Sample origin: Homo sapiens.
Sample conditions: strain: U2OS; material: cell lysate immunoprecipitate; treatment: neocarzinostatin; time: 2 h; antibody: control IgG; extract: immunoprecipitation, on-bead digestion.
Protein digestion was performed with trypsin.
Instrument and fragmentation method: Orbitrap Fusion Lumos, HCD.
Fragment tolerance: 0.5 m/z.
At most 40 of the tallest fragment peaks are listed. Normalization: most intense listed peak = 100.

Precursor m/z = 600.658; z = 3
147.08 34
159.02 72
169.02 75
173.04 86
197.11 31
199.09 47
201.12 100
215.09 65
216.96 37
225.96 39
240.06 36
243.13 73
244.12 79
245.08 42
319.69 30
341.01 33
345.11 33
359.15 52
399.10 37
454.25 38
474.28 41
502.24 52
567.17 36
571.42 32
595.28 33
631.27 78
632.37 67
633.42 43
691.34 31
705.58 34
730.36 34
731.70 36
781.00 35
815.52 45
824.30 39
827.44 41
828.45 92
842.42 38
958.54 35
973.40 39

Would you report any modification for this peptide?
Modifications to report: none.

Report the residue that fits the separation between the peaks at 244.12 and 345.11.
Subtraction gives 100.99, which matches the residue mass of threonine (T) (101.05).

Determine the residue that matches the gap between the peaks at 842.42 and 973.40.
Peak-to-peak difference 130.98; matches methionine (M), residue mass 131.04.

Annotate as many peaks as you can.
147.08 → y1
244.12 → y2
345.11 → y3
631.27 → y6
730.36 → y7
958.54 → y9
159.02 → b2
359.15 → b4
842.42 → b8
973.40 → b9
827.44 → y8 or b16^2+

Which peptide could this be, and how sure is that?
1) SAAELEKLMPVSAQTPK, probability 99%

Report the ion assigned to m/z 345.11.
The signal at m/z 345.11 corresponds to y3, namely the last 3 residues (TPK), charge 1+.

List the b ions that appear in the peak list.
b2, b4, b8 and b9.

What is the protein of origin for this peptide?
M-phase phosphoprotein 8 (MPHOSPH8, Q99549), residues 371 to 387.

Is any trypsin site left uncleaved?
The chain stayed uncut after K7, which makes 1.